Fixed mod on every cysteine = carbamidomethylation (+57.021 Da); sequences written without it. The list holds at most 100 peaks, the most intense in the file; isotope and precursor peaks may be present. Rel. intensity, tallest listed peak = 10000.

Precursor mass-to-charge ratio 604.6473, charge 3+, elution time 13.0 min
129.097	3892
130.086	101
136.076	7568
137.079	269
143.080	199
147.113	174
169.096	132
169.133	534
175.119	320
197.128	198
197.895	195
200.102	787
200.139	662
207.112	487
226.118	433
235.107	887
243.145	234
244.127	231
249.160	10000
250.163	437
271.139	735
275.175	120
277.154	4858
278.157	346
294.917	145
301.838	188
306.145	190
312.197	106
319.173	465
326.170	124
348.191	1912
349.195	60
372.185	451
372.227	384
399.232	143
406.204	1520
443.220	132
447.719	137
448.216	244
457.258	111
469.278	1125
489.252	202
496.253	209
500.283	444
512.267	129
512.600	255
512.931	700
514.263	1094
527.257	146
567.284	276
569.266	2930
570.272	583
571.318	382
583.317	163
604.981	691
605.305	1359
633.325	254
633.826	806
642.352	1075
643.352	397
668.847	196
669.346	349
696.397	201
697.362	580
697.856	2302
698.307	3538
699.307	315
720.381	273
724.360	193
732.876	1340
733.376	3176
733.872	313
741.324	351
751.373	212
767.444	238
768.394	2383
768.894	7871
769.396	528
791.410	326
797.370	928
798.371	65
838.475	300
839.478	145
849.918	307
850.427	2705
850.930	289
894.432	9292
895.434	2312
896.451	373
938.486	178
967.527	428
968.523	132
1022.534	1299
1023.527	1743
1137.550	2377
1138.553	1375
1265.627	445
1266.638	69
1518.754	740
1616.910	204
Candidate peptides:
1. LYAAGAKDKPVEYSGSR, almost certain, 99%
Theoretical neutral mass: 1810.9214 Da | Mass error: -0.7 ppm | Backbone bonds with an ion: 15 of 16 | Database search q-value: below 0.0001
Peak annotations:
a2 249.160
y8 894.432
immonium Y 136.076
b2 277.154
y6 698.307
y5 569.266
y15^2+ 768.394
y10 1137.550
y8 13C 895.434
b3 348.191
y4 406.204
y10 13C 1138.553
y14^2+ 732.876
y9 1022.534
y7 797.370
internal YA 235.107
internal AAG 200.102
y15-17 1518.754
internal AAGA 271.139
internal AK 200.139
y5 13C 570.272
y13^2+ 697.362
internal PV-28 169.133
internal YA-28 207.112
y3 319.173
internal GAKD 372.185
a2 13C 250.163
b2 13C 278.157
y1 175.119
y6 13C 699.307
y16^2+ 849.918
immonium Y 13C 137.079
y15^3+ 512.600
y11^2+ 633.325
internal KD 244.127
internal AA 143.080
internal PV 197.128
y12^2+ 668.847
y14-17^2+ 724.360
internal YAA 306.145
y8^2+ 447.719
internal PVE 326.170
y7 13C 798.371
b3 13C 349.195
Likely interfering peptide: GVDFAHNPPQK (2+, m/z 605.30): y1 147.113, y4 469.278, y5 583.317, y6 720.381, y7 791.410, y8 938.486

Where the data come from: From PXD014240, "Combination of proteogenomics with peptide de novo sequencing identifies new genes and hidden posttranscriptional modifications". Organism: Sordaria macrospora. Experimental condition: strain: R19027 (wild type); genotype: wild type; genome: PRJNA391581; material: mycelium; time: 7 days; medium: BMM liquid medium; method: trypsin digestion, pH 8. Protein cleavage by trypsin.